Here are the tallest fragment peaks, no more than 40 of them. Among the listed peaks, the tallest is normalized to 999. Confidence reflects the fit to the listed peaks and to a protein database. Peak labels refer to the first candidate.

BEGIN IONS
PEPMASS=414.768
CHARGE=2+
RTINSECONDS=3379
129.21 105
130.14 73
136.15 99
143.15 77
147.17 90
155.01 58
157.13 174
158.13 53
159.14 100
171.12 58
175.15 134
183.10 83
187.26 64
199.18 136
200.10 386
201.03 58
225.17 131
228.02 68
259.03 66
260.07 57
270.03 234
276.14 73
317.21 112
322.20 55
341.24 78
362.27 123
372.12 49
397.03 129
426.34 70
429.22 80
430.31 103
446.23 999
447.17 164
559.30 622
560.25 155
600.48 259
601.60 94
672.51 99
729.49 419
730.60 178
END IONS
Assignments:
a_2: 129.21
b_2: 157.13
y_1: 175.15
y_2: 276.14
y_4-NH3: 429.22
y_4: 446.23
y_4 M+1: 447.17
y_5: 559.30
y_5 M+1: 560.25
y_6: 672.51
y_7: 729.49
y_7 M+1: 730.60
Proposed sequence: VGLLGLTR
Probability: 99%
Modified residues: none
Calculated mass: 827.5229 Da
Bonds covered: 6 of 7
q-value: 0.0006
Observed mass: 827.521 Da

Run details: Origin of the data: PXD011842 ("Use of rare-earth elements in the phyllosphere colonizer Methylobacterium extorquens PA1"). This one is from Methylorubrum extorquens PA1. Sample conditions: strain: PA1; material: bacterial cells. Digestion of the proteins employed trypsin. Acquisition: HCD on Orbitrap Fusion. The fragment scans are low resolution (about ±0.5 m/z).